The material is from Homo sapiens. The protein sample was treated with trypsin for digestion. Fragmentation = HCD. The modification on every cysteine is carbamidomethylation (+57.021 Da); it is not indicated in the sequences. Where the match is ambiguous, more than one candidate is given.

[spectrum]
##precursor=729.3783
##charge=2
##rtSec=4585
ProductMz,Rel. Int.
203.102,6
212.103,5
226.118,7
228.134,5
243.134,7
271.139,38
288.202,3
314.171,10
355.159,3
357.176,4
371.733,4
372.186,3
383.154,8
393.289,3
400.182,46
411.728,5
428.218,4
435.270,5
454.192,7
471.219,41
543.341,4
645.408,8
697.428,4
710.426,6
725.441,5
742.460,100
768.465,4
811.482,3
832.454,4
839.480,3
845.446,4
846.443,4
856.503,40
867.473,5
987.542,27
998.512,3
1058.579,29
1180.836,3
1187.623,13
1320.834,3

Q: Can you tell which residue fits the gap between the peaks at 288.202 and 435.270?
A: They sit 147.068 apart, and that matches phenylalanine (F) (residue mass 147.068).

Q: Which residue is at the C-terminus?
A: That is arginine (R).

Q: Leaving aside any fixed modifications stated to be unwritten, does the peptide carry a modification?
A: Yes. Modification entry: carbamylation on the N-terminus.

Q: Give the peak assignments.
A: internal-NP at 212.103, internal-LE at 243.134, b2 at 271.139, y2 at 288.202, internal-LEA at 314.171, y6^2 at 371.733, a3 at 372.186, b3-17 at 383.154, b3 at 400.182, y3 at 435.270, b4-17 at 454.192, b4 at 471.219, y5 at 645.408, y6 at 742.460, y7-17 at 839.480, y7 at 856.503, y8 at 987.542, y9 at 1058.579, y10 at 1187.623

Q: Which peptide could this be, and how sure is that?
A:
* [+43.0058]-NLEAMNPPLFLR (prob. 0.99)

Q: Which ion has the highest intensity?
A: That peak, m/z 742.460, is y6: the last 6 residues (PPLFLR), charge 1+.

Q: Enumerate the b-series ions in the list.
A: b2, b3 and b4.

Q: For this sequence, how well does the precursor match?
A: theoretical_mz=729.3821; error=-5.2 ppm.

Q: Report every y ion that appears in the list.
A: y2, y3, y5, y6, y7, y8, y9 and y10.